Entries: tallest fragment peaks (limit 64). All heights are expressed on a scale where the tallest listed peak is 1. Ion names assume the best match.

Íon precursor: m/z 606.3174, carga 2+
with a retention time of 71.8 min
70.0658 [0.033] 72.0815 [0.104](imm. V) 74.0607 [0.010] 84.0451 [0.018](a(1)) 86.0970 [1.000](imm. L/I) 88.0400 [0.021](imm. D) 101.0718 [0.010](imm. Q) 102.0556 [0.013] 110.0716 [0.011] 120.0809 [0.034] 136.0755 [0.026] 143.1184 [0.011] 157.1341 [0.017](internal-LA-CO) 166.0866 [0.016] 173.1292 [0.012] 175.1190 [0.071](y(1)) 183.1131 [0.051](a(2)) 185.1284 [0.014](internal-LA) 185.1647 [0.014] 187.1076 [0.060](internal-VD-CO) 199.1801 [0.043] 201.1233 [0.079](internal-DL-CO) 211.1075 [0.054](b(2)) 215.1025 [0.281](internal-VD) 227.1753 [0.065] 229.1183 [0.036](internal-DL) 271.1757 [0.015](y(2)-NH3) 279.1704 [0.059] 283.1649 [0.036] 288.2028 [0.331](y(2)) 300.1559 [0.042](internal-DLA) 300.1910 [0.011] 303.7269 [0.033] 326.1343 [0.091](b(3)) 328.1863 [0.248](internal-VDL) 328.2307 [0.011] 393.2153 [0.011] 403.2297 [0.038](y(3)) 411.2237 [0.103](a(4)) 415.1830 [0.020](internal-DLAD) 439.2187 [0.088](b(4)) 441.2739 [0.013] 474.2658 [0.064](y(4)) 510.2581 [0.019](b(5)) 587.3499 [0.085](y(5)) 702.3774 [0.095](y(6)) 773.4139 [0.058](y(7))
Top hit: (-17.03)-QVDLADLADLR (99%)
Modifications: cyclisation to pyroglutamate on the N-terminus | Chemical formula: C52H86N14O19 | Precursor error: +0.7 ppm | Share of listed intensity explained: 87% | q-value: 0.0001 | From protein: ABC-type Mn/Zn transport systems, ATPase component (FTRO_0030570, A0A3F3H272) | Observed mass: 1210.620 Da

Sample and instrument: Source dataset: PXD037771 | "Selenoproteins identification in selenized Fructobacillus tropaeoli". Sample organism: Fructobacillus tropaeoli. Conditions of this sample: strain: CRL 2034; material: cell-free extract; medium: MRSf; time: 24 h growth; extract: size-exclusion chromatography selenium peak fraction, trypsin digest. Proteins were proteolysed with trypsin. Instrument: Q Exactive HF (fragmentation by HCD).